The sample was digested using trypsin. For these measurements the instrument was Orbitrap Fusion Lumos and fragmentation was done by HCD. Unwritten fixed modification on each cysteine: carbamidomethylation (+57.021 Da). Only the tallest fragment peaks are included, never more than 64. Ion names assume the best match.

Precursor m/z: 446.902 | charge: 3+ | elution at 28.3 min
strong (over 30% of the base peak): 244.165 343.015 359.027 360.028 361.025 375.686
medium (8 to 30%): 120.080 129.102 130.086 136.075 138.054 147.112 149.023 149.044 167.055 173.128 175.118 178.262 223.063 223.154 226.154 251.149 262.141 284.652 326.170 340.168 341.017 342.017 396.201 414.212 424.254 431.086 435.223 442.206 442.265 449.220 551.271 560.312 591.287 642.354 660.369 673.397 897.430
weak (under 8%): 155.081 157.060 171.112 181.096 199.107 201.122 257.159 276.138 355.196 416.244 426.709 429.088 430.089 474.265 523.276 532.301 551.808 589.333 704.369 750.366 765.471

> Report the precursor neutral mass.
Mass (neutral) 1337.684 Da, computed as (m/z − 1.00728) × 3.

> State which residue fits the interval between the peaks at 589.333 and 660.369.
The spacing comes out at 71.036. That corresponds to alanine (A), residue mass 71.037.

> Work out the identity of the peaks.
147.112 = y1 | 244.165 = y2 | 442.265 = y4 | 589.333 = y5 | 660.369 = y6 | 251.149 = b2 | 414.212 = b3 | 551.271 = b4 | 276.138 = b4^2 | 340.168 = b5^2 | 750.366 = b6 | 375.686 = b6^2 | 897.430 = b7 | 449.220 = b7^2 | 129.102 = y1-H2O | 130.086 = y1-NH3 | 226.154 = y2-H2O | 424.254 = y4-H2O | 642.354 = y6-H2O | 396.201 = b3-H2O | 223.154 = a2 | 523.276 = a4 | 120.080 = imm F | 136.075 = imm Y

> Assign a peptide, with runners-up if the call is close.
HLYHQAFPTPK
Assignment confidence: near certain
Alternative assignments: nothing close

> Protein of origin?
Atlastin-1 (ATL1, A0A2I3LHZ9, Papio anubis), residues 536 to 546.